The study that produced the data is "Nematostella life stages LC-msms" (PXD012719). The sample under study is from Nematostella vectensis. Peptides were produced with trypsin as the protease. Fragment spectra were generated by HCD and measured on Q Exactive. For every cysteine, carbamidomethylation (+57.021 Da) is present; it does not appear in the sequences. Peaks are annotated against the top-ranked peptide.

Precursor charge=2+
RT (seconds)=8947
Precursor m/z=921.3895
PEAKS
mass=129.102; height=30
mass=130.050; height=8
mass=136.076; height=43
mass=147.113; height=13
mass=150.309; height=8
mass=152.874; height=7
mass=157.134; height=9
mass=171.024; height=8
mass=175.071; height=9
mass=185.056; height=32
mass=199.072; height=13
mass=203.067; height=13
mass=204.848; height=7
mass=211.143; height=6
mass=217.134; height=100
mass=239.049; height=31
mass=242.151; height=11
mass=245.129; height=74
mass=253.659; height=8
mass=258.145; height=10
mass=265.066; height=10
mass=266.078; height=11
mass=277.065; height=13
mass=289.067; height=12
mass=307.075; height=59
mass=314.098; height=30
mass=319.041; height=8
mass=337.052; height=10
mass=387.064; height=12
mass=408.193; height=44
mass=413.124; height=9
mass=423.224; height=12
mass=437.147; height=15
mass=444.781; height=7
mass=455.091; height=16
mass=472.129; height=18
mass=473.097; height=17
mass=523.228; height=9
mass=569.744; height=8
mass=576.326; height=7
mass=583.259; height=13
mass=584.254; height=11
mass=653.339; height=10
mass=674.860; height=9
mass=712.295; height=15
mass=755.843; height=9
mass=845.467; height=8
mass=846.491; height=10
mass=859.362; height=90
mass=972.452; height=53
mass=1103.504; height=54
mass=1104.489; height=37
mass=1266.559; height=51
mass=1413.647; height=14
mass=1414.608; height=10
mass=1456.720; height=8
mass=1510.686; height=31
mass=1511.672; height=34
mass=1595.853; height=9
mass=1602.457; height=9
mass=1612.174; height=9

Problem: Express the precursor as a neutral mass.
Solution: The calculation (m/z − 1.00728) × 2 returns 1840.764 Da.

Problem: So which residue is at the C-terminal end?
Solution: That is lysine (K).

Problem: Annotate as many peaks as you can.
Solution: 147.113: y_1 +K, 423.224: y_3 +FE, 583.259: y_4 +C, 712.295: y_5 +E, 859.362: y_6 +F, 972.452: y_7 +I, 1103.504: y_8 +M, 1266.559: y_9 +Y, 1413.647: y_10 +F, 1510.686: y_11 +P, 755.843: y_11++, 203.067: b_2 +DS, 129.102: y_1-H2O, 258.145: y_2-H2O, 185.056: b_2-H2O, 314.098: b_3-H2O, 175.071: a_2, 408.193: internal PFY, 437.147: internal FEC, 136.076: immonium Y

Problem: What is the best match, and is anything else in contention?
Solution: DSEPFYMIFECFEK
Chance of being right: 99%
Other candidates: none found

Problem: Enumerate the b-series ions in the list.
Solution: b2.

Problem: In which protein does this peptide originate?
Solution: Tyrosine-protein kinase receptor (NEMVEDRAFT_v1g229403, A7S4Y9), residues 79 to 92.